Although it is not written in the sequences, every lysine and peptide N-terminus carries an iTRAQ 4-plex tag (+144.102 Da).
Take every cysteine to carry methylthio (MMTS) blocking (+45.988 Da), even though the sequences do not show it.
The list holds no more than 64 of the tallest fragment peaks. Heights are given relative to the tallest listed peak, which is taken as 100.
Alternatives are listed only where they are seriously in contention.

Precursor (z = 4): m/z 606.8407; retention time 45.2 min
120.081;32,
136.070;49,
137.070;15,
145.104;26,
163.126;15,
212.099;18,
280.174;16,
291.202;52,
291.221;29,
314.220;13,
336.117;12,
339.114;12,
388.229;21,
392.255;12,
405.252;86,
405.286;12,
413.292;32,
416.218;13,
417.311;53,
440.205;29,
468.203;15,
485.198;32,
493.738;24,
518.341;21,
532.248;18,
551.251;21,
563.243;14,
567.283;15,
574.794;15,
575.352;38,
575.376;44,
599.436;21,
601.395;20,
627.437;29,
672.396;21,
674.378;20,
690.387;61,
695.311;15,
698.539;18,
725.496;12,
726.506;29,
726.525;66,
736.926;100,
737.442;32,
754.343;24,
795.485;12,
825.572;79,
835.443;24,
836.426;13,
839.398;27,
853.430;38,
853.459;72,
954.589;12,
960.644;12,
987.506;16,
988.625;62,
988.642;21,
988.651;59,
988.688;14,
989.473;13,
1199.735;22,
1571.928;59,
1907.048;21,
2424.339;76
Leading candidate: KPIVVYPNSGEVYDGLNK 0.99
Modified residues: only the fixed ones | Monoisotopic mass: 2423.3426 Da | Mass error: -3.7 ppm | Bond coverage: 12 of 17 | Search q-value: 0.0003 | Precursor neutral mass: 2423.334 Da
Annotation:
  405.25 y2
  518.34 y3
  690.39 y5
  853.46 y6
  417.31 b1
  627.44 b3
  314.22 b3^2
  726.51 b4
  825.57 b5
  413.29 b5^2
  988.64 b6
  1199.74 b8
  672.40 b10^2
  736.93 b11^2
  1571.93 b12
  1907.05 b15
  388.23 y2-NH3
  835.44 y6-H2O
  836.43 y6-NH3
  960.64 a6
  2424.34 precursor
  336.12 YDG internal
  485.20 PNSGE internal

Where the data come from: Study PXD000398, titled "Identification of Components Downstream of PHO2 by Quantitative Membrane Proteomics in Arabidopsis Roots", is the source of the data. organism=Arabidopsis thaliana. Experimental condition: material: root; fraction: SCX fraction 48. The protease here was trypsin. Instrument: TripleTOF 5600.